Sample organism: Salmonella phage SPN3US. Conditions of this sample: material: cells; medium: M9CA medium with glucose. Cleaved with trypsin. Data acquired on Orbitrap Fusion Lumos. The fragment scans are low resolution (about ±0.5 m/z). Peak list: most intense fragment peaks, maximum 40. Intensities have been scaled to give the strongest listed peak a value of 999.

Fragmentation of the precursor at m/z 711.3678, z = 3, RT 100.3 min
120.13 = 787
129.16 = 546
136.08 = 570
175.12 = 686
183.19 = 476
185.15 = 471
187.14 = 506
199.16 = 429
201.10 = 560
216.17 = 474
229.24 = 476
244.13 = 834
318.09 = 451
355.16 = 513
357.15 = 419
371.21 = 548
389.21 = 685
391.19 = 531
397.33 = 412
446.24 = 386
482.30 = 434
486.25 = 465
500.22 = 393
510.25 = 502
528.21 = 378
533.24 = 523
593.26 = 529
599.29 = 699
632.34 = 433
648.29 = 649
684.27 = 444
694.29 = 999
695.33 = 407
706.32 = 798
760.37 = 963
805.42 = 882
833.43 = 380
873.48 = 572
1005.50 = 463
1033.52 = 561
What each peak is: [(136.08, "immonium Y"), (175.12, "y1"), (244.13, "a2"), (371.21, "y3"), (500.22, "y4"), (706.32, "y13++"), (760.37, "b14++")]
Interpretation: [Acetyl]-TQTYNADAIEVLTGLEPVR
Confidence: possible, 60%
Could also be: none